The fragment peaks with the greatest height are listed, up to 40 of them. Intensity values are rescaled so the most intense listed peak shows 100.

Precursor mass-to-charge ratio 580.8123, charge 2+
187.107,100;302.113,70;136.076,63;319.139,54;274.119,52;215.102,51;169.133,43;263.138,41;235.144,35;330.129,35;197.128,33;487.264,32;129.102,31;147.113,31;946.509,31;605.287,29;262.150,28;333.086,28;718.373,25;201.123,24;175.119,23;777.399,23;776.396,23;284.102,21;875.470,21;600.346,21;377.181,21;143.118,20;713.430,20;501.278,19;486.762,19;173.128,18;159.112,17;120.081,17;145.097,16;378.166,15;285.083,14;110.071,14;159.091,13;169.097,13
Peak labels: 187.107 [a2]; 215.102 [b2]; 129.102 [y1-H2O]; 147.113 [y1]; 946.509 [y10]; 201.123 [y2-NH3]; 875.470 [y9]
Top hit: DVASADLATVAK - fairly confident
Formula: C49H85N13O19 | Error: +1.4 ppm | Intensity explained: 24% | Backbone bonds with an ion: 3 of 11 | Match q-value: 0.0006 | Measured neutral mass: 1159.610 Da

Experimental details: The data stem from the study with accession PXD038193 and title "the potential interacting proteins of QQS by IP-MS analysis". Organism(s): Arabidopsis thaliana. Sample details: material: anthers; time: flower stage 12-15; genotype: QQS overexpression (35S:QQS-GFP); extract: anti-GFP immunoprecipitation. Proteolysis was carried out with trypsin. MS2 spectra: HCD, acquired on LTQ.